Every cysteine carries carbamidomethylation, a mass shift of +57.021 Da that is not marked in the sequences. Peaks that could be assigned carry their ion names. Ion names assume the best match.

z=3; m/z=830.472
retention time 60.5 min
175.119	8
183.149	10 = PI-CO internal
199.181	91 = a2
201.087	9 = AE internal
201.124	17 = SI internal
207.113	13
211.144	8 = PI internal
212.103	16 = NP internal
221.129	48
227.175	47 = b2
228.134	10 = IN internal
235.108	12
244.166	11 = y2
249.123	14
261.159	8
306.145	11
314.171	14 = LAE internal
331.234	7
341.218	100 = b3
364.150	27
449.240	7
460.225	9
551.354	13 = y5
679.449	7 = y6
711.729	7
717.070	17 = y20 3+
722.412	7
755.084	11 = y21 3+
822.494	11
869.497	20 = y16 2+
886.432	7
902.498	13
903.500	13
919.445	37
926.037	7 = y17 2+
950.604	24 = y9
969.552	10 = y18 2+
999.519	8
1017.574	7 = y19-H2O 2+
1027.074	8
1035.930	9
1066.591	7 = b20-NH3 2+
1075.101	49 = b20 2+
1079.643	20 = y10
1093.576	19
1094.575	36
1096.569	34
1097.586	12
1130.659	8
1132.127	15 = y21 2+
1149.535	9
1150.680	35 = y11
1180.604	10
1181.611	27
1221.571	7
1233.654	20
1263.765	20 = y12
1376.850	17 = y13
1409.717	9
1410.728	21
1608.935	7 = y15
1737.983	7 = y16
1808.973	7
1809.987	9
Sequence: LINPNSIETMLLAEGTLKPIPPK - 0.99
Chemical formula: C113H193N27O33S
Calculated monoisotopic mass: 2488.3975 Da
Explained intensity: 55%
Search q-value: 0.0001
Source protein: Uncharacterized PIN and TRAM-domain containing protein slr1972 (slr1972, P74117)
Protein positions: 140-162
Neutral mass: 2488.394 Da

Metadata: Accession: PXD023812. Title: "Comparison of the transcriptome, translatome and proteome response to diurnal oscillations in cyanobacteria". The origin of the sample is Synechocystis sp. PCC 6803 substr. GT-I. Proteins were subjected to digestion with trypsin. These are HCD spectra acquired on Q Exactive HF.